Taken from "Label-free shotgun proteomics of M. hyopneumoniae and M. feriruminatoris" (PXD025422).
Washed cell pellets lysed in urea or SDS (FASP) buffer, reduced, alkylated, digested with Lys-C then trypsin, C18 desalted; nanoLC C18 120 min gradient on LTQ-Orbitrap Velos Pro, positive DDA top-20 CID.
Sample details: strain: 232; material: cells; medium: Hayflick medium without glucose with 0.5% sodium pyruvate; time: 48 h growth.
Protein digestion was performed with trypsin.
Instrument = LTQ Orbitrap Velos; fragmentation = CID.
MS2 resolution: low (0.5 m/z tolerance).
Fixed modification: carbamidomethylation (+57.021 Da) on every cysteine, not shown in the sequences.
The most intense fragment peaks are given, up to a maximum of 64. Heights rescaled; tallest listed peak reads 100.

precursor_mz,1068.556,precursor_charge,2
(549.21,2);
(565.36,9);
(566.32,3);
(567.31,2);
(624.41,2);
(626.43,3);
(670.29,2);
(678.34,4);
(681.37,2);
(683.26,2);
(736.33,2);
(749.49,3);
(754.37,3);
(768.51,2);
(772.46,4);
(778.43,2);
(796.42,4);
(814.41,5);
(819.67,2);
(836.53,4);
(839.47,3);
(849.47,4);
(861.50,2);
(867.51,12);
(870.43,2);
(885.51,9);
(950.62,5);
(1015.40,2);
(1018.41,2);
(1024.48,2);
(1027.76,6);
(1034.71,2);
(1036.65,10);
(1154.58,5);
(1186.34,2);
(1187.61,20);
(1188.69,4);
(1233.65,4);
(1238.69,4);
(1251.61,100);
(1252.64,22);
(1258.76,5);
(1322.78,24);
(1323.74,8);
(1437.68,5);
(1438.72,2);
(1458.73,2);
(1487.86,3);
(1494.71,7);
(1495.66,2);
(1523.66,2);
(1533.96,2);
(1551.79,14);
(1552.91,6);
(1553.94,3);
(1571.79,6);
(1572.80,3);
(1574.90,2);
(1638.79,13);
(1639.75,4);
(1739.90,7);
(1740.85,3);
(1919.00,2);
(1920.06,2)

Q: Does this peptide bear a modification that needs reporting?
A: Yes. Modification(s): oxidation on M13.

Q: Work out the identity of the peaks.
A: {"565.36": "y5", "566.32": "y5 M+1", "624.41": "b7-H2O", "626.43": "y12²⁺", "678.34": "y6", "681.37": "b8-H2O", "749.49": "y7", "796.42": "b9-H2O", "814.41": "b9", "836.53": "y8", "867.51": "b10-H2O", "870.43": "y18²⁺", "885.51": "b10", "950.62": "y9", "1154.58": "y11", "1233.65": "y12-H2O", "1251.61": "y12", "1252.64": "y12 M+1", "1322.78": "y13", "1323.74": "y13 M+1", "1437.68": "y14", "1438.72": "y14 M+1", "1458.73": "b16", "1494.71": "y15", "1495.66": "y15 M+1", "1551.79": "y16", "1552.91": "y16 M+1", "1571.79": "b17", "1572.80": "b17 M+1", "1638.79": "y17", "1639.75": "y17 M+1", "1739.90": "y18", "1740.85": "y18 M+1", "1919.00": "b20", "1920.06": "b20 M+1"}

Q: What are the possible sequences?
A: IGILTSGGDAPGM[Oxidation]NSAISFLAK
How sure: high
Alternatives: none